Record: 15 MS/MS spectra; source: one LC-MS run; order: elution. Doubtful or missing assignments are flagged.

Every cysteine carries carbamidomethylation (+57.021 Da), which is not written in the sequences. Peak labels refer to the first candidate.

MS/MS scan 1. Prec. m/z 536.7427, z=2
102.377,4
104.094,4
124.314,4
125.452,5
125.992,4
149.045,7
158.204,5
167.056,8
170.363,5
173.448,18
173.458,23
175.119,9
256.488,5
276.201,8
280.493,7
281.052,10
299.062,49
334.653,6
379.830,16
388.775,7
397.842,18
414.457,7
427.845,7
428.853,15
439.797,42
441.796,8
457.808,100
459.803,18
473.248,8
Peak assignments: none made
Rank 1: unknown

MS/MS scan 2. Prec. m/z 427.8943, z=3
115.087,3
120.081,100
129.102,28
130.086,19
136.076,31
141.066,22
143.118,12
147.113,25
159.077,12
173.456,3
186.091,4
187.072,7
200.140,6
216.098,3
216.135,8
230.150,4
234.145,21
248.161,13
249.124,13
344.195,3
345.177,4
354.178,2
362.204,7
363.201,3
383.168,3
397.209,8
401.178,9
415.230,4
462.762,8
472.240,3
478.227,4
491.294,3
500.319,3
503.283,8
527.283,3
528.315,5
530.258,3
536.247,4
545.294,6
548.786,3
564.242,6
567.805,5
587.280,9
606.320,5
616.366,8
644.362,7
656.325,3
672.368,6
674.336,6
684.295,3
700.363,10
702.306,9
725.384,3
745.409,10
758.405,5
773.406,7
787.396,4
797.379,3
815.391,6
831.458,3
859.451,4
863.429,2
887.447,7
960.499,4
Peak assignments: [(120.081, "F immonium"), (129.102, "y1-H2O"), (147.113, "y1"), (130.086, "y1-NH3"), (216.135, "a2"), (362.204, "y6++"), (758.405, "b7"), (859.451, "b8"), (345.177, "b3"), (831.458, "a8")]
Rank 1: DKTVDKATEFK (prob. 0.55); alternatively another sequence or form (prob. 0.45)

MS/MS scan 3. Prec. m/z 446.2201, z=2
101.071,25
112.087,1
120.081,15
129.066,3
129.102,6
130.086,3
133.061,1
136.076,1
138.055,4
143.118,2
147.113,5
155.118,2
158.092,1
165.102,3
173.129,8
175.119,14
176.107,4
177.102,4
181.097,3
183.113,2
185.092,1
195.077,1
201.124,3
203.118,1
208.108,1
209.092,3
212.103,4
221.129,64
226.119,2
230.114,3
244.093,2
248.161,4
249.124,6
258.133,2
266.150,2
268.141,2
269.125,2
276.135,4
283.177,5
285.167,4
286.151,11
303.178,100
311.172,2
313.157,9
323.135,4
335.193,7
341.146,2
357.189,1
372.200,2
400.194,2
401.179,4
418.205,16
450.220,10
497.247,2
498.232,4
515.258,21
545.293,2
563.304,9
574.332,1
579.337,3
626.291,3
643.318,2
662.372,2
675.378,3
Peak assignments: none made
Rank 1: no peptide assigned

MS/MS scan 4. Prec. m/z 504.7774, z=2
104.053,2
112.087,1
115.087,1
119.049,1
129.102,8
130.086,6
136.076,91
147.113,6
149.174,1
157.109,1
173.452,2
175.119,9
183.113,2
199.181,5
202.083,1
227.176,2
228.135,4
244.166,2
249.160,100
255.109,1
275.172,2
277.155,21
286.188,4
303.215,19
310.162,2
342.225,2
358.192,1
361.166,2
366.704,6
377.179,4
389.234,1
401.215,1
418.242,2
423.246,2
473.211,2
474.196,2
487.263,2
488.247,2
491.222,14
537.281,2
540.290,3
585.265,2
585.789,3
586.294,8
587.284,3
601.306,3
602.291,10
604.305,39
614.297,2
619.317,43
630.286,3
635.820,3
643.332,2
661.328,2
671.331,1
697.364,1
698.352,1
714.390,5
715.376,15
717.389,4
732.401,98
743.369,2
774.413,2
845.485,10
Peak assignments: [(249.160, "a2"), (732.401, "y6"), (136.076, "Y immonium"), (619.317, "y5"), (277.155, "b2"), (303.215, "y2"), (715.376, "y6-NH3"), (845.485, "y7"), (602.291, "y5-NH3"), (129.102, "y1-H2O"), (147.113, "y1"), (130.086, "y1-NH3"), (366.704, "y6++"), (199.181, "internal IL-CO"), (714.390, "y6-H2O"), (286.188, "y2-NH3"), (228.135, "internal LN"), (601.306, "y5-H2O"), (423.246, "y7++"), (488.247, "y4-NH3"), (473.211, "internal NSDR"), (418.242, "y3"), (310.162, "y5++"), (227.176, "internal IL"), (487.263, "y4-H2O"), (112.087, "R-NH3 immonium"), (202.083, "internal NS"), (401.215, "y3-NH3"), (358.192, "y6-NH3++")]
Rank 1: YILNSDRK (prob. 0.90)
Formula: C44H73N13O14
Share of listed intensity explained: 78%
Taxon: Fusobacterium nucleatum
Order not fixed by the main ion series: N4-S5

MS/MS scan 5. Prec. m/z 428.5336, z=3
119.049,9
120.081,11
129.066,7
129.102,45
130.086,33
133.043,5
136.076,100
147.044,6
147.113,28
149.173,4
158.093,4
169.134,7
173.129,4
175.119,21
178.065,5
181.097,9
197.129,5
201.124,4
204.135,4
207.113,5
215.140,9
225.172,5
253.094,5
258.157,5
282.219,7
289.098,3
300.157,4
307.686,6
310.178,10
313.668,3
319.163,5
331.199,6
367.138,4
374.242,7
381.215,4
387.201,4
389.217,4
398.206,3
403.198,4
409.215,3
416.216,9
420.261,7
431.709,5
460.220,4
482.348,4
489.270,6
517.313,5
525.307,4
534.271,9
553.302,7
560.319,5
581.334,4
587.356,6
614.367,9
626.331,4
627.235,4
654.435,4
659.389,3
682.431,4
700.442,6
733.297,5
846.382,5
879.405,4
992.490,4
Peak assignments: [(136.076, "Y immonium"), (129.102, "y1-H2O"), (130.086, "y1-NH3"), (147.113, "y1"), (310.178, "y2"), (133.043, "C(cam) immonium"), (381.215, "y3"), (581.334, "y5")]
Rank 1: YCQNHSLAYK (prob. 0.60); alternatively another sequence or form (prob. 0.40)

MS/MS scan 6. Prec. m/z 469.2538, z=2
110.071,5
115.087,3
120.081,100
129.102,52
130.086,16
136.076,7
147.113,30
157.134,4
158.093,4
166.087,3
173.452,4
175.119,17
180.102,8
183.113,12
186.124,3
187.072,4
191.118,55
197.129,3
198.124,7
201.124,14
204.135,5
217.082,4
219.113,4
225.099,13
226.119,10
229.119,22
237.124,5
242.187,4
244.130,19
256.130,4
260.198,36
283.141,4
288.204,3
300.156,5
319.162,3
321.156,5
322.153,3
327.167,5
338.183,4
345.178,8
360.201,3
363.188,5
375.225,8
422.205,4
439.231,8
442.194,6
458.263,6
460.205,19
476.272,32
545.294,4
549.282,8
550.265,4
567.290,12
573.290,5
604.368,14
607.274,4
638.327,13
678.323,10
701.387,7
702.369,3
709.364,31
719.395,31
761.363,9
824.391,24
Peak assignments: none made
Rank 1: unknown

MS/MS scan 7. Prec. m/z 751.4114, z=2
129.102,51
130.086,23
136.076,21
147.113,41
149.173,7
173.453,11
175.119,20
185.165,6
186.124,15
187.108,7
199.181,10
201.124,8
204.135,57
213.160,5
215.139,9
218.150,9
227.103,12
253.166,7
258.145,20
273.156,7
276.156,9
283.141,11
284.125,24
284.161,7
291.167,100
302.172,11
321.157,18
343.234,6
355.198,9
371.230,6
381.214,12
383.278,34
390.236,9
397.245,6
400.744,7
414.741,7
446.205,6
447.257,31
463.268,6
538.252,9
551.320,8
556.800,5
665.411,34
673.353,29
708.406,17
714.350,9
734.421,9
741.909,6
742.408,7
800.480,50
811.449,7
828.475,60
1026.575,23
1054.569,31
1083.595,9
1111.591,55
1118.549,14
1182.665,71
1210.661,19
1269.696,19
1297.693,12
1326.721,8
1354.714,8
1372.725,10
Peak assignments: none made
Rank 1: no peptide assigned
Seems to contain ions of: ILRPANYPEGVSGK [z=2] - y1 147.113, y2 204.135, y3 291.167, b3 383.278, y4 390.236, y5 447.257, b6 665.411, y7 673.353, b7 828.475, b9 1054.569, b10 1111.591, y11 1118.549, b11 1210.661, b12 1297.693, b13 1354.714

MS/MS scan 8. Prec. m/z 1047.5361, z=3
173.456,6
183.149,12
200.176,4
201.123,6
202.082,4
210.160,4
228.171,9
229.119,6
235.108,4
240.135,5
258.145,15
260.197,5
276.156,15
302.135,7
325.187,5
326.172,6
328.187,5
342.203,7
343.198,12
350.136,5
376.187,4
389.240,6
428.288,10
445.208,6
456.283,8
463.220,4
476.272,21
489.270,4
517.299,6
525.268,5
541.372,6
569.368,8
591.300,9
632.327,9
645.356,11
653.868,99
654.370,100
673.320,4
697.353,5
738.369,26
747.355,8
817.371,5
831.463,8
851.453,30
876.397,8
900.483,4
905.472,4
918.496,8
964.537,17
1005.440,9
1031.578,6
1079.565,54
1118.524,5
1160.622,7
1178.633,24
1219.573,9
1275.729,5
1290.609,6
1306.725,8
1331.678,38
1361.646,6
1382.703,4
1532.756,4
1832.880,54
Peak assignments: none made
Rank 1: no reliable match

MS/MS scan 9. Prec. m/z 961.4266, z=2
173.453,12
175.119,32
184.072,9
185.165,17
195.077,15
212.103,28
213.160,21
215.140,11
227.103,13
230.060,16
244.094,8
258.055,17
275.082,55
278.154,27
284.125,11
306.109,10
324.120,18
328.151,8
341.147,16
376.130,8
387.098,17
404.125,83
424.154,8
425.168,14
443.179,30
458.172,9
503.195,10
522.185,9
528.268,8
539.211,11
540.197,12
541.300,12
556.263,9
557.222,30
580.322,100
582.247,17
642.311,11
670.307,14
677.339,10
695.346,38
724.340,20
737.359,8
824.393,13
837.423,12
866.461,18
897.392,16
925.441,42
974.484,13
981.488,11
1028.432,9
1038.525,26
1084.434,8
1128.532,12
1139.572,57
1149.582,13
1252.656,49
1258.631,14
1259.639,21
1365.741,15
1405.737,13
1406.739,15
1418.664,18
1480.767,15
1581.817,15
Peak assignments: none made
Rank 1: unidentified
Seems to contain ions of: CNEVCGGGLHISDMIMK [z=2] - b2 275.082, y2 278.154, b3 404.125, b4 503.195, y6 724.340, y7 837.423, y8 974.484, b10 1084.434, y12 1258.631, y13 1418.664

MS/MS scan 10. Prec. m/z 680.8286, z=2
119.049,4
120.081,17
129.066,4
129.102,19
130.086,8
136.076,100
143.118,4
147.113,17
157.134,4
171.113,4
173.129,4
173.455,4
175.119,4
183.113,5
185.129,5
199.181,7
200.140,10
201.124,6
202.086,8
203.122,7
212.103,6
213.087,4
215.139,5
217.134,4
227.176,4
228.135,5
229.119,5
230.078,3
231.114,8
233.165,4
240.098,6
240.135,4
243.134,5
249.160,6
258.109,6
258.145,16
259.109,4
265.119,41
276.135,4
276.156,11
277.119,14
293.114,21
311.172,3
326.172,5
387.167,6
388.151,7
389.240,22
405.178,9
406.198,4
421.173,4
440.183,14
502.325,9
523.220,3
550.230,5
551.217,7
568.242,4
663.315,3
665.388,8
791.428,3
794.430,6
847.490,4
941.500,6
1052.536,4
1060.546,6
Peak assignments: none made
Rank 1: not identified
Seems to contain ions of: YEQFEYILEK [z=2] - y1 147.113, y2 276.156, b2 293.114, y3 389.240, b3 421.173, y4 502.325, b4 568.242, y5 665.388, y6 794.430, y7 941.500

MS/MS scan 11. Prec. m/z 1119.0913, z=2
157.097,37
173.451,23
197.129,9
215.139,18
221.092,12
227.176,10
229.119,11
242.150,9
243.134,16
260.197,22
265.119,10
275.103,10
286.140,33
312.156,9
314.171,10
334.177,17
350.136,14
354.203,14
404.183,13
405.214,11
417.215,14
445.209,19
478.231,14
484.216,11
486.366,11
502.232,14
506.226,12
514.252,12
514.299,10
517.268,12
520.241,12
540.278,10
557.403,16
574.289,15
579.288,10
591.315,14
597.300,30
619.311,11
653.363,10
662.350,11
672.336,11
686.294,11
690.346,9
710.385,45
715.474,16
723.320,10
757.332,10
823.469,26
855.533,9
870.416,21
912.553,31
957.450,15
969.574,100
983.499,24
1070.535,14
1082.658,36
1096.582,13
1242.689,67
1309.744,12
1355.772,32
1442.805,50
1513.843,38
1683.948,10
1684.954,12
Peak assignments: none made
Rank 1: none found

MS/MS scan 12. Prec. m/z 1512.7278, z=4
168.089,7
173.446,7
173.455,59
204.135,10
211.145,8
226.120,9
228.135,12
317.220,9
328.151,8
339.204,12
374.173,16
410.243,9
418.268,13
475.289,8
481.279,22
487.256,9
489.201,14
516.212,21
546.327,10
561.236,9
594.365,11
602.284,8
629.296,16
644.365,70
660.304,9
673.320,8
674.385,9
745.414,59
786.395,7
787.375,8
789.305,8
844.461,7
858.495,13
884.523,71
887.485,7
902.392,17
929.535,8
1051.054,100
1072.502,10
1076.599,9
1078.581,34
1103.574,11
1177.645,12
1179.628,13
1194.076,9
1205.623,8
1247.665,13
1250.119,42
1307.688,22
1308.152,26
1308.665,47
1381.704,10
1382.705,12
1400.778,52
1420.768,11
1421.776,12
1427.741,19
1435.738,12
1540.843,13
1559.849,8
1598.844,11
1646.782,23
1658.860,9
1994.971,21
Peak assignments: none made
Rank 1: no peptide assigned

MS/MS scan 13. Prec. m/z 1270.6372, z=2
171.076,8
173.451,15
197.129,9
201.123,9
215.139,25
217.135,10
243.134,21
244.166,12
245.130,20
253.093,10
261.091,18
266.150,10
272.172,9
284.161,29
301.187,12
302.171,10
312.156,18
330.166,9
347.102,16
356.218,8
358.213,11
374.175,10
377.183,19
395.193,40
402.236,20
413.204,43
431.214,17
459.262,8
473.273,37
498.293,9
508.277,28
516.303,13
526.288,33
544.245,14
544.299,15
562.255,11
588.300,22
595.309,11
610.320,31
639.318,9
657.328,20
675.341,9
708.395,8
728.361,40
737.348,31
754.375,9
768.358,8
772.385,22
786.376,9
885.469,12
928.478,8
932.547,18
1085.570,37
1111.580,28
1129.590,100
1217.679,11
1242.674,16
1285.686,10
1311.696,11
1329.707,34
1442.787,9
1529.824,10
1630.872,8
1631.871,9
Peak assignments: none made
Rank 1: none found

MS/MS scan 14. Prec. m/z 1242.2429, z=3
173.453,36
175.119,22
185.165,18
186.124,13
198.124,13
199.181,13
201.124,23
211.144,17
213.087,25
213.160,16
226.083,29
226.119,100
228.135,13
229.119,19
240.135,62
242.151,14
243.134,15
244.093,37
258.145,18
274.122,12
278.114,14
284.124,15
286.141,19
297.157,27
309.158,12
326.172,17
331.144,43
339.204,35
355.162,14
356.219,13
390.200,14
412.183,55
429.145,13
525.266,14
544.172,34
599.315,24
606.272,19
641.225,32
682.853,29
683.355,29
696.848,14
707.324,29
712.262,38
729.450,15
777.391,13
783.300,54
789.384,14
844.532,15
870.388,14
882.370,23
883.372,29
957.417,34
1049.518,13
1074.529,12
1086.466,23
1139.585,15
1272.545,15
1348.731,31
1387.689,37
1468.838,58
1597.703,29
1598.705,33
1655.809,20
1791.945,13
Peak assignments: none made
Rank 1: unidentified

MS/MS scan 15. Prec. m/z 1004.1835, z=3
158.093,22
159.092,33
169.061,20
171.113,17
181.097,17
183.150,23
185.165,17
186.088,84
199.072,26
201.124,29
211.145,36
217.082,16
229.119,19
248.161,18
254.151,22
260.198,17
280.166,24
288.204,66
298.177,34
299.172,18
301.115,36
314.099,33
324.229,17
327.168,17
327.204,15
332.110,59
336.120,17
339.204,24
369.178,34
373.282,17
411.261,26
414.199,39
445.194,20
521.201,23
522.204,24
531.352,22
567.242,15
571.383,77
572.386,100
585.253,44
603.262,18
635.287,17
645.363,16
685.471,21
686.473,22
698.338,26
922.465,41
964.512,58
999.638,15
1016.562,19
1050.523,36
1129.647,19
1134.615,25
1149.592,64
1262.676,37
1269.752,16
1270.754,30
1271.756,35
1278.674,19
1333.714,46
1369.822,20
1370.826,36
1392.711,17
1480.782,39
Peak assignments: none made
Rank 1: no confident match
Seems to contain ions of: DTDLGTIPTVIYAWANGSGIGNFDSALLK [z=3] - b2 217.082, y2 260.198, b3 332.110, y3 373.282, b4 445.194, y5 531.352, b6 603.262, y9 964.512, y11 1134.615, y13 1278.674, y14 1392.711

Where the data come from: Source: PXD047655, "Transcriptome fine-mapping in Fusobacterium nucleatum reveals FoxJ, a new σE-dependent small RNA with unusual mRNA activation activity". The sample originates from Fusobacterium nucleatum subsp. nucleatum ATCC 23726. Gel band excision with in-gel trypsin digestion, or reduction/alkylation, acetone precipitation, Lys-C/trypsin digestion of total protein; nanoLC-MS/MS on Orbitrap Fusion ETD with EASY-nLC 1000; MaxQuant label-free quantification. Sample conditions: strain: ATCC 23726; material: cells; genome: NZ_CP028109.1. The sample was digested using trypsin. Peptides were fragmented with HCD and the spectra were recorded on Orbitrap Fusion.